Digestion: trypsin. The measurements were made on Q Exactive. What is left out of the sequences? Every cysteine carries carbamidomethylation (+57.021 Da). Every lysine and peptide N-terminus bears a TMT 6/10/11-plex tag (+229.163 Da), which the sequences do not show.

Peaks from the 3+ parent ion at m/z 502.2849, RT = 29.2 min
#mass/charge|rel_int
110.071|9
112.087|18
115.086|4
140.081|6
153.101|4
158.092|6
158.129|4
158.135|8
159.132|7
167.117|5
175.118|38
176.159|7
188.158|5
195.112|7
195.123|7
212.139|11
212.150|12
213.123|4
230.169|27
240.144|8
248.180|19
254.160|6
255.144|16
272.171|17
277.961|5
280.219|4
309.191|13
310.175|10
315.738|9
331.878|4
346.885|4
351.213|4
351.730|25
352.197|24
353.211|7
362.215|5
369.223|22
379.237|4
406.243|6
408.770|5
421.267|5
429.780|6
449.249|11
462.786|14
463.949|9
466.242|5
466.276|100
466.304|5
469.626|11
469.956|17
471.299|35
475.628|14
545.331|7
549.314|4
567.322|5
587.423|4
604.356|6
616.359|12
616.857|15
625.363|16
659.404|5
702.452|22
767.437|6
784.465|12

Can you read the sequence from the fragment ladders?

The precursor's neutral mass is 1503.833 Da, given m/z 502.2849 and charge 3+.

y ions: C-terminus first, starting mass water plus a proton (19.018):
y1 175.118: +156.100 = R
y2 272.171: +97.053 = P
y3 369.223: +97.052 = P
y4 466.276: +97.053 = P
The whole peptide (MH+) lies 1038.56 above the last y ion, matching a gap that this step does not resolve

b series, N-terminal end first, starting from the mass of a proton (1.007):
b1 587.423: +586.416 = K(+229.16) with the terminal +229.16
b2 702.452: +115.029 = D

Joining the ladders at b 702.452 and y 466.276: 337.12 = a gap that this step does not resolve

What the steps support is KD[337.12]PPPR; they leave the rest open.

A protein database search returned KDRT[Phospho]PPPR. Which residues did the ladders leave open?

337.12 Da is RT[Phospho], whose residues add up to 337.115.
Total: 1503.833 Da calculated, 1503.833 Da from the precursor.

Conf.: secure
What each peak is: 112.087 imm R-17 | 158.092 y1-17 | 167.117 internal PP-28 | 175.118 y1 | 195.112 internal PP | 230.169 intact tag | 254.160 y2-18 | 255.144 y2-17 | 272.171 y2 | 351.213 y3-18 | 351.730 b2^2+ | 352.197 y3-17 | 353.211 y6-98^2+ | 369.223 y3 | 421.267 b3-17^2+ | 429.780 b3^2+ | 449.249 y4-17 | 466.276 y4 | 469.626 precursor-98^3+ | 469.956 precursor-98^3+ iso1 | 471.299 b4-98^2+ | 549.314 y5-98 | 587.423 b1 | 702.452 b2